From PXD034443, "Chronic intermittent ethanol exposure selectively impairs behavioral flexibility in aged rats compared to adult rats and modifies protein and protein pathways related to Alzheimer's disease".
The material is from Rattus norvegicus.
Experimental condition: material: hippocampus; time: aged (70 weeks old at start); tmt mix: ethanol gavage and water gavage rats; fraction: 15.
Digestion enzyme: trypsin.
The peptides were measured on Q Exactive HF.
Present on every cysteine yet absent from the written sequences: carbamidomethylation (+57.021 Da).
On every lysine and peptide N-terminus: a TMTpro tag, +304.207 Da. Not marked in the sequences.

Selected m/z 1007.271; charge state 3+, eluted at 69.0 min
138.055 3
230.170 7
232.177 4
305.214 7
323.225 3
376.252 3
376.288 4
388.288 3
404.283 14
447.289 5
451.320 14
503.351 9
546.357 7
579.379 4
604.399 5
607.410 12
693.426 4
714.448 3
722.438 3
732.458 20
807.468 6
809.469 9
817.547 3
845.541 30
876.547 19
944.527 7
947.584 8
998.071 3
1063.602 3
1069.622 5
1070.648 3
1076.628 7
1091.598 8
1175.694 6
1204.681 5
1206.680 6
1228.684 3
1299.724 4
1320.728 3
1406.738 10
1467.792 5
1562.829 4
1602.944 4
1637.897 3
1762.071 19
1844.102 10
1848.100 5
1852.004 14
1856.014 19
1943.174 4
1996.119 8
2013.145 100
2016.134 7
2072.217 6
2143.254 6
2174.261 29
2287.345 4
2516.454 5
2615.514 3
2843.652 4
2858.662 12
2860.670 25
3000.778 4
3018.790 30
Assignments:
451.320 y1
579.379 y2
876.547 y5
947.584 y6
1076.628 y7
1175.694 y8
1762.071 y11
404.283 b1
503.351 b2
604.399 b3
732.458 b4
845.541 b5
1070.648 b8
714.448 b4-H2O
376.288 a1
817.547 a5
305.214 intact tag
Suggested sequence: VVTQLPGATSPGKVEAPSLQK
Confidence in the match: secure
Modified residues: only the fixed ones; Elemental formula: C117[13C]21H234N28[15N]6O39; Theoretical neutral mass: 3018.7899 Da; Bonds covered: 13 of 20; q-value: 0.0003; Protein's organism: Rattus norvegicus; Precursor neutral mass: 3018.791 Da; Stretches of unproven order: P6-A8, T9-S10, P11-K13, P17-L19